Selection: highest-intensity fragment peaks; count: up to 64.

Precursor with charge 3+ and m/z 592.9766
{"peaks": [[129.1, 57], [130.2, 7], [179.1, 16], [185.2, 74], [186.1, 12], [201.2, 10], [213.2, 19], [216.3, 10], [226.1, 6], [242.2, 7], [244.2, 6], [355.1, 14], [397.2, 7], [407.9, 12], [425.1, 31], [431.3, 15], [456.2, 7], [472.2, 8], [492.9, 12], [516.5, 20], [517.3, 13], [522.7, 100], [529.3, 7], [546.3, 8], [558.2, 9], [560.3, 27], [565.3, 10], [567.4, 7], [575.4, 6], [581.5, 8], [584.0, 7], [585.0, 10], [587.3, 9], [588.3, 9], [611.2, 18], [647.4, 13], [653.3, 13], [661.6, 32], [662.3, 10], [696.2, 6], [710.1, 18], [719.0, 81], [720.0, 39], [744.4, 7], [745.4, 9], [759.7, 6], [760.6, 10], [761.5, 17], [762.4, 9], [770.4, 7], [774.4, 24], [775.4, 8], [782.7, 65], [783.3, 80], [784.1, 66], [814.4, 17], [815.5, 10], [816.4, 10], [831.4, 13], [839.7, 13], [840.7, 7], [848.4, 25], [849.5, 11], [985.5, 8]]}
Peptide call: VIKDTSGS[Formyl]ISNTDRQK
Match probability: 60%
Alternative assignments: VIKDT[Formyl]SGSISNTDRQK [15%]; VIKDTS[Formyl]GSISNTDRQK [15%]; other [10%]
Neutral mass: 1775.908 Da
Matched peaks (top candidate): [(129.1, "y1-18"), (185.2, "a2"), (213.2, "b2"), (216.3, "y3^2"), (407.9, "y11^3"), (425.1, "y7^2"), (431.3, "y3"), (472.2, "y8-18^2"), (522.7, "y14^3"), (546.3, "y4"), (560.3, "y15^3"), (567.4, "y10^2"), (587.3, "p-18^3"), (611.2, "y11^2"), (647.4, "y5"), (661.6, "y12^2"), (719.0, "y13^2"), (744.4, "y6-17"), (761.5, "y6"), (762.4, "y6 iso1"), (783.3, "y14^2"), (816.4, "b8"), (839.7, "y15^2"), (848.4, "y7"), (849.5, "y7 iso1")]

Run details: Taxon: Sus scrofa domesticus. Experimental condition: strain: Duroc; material: seminal plasma extracellular vesicles; method: nano-LC C18, Orbitrap Fusion Lumos, positive mode, data-dependent acquisition. The peptides come from proteins digested with trypsin. The fragments were produced by HCD. The fragment scans are low resolution (about ±0.5 m/z).